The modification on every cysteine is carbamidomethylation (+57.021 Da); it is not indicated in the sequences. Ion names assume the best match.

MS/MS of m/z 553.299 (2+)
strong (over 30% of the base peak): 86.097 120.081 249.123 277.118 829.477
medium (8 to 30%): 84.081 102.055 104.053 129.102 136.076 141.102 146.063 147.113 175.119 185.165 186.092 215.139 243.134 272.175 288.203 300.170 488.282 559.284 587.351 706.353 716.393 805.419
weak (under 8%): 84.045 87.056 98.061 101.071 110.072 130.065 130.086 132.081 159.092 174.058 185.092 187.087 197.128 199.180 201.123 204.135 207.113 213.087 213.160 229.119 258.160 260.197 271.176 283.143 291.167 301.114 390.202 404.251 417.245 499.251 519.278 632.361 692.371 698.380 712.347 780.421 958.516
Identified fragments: 175.119 -> y1 +R; 288.203 -> y2 +L; 417.245 -> y3 +E; 488.282 -> y4 +A; 587.351 -> y5 +V; 716.393 -> y6 +E; 829.477 -> y7 +L; 958.516 -> y8 +E; 277.118 -> b2 +FE; 390.202 -> b3 +L; 271.176 -> y2-NH3; 698.380 -> y6-H2O; 249.123 -> a2; 201.123 -> internal-EV-CO; 215.139 -> internal-EL-CO; 229.119 -> internal-EV; 243.134 -> internal-EL; 84.045 -> E-H2O immonium; 86.097 -> L/I immonium; 102.055 -> E immonium; 120.081 -> F immonium
Peptide matches: {"FELEVAELR": "99%"}
Mods: none
Molecular formula: C50H80N12O16
Theoretical neutral mass: 1104.5815 Da
Cleavages seen: 8 of 8
Source protein: RWD domain-containing protein 1 (rwdd1, A0A8C4DRF8)
Species: Dicentrarchus labrax
Measured neutral mass: 1104.583 Da
Order not fixed by the main ion series: none

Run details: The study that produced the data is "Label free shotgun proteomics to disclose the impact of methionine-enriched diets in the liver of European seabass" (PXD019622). Organism of origin: Dicentrarchus labrax. The digest was prepared with trypsin. Instrument: Q Exactive.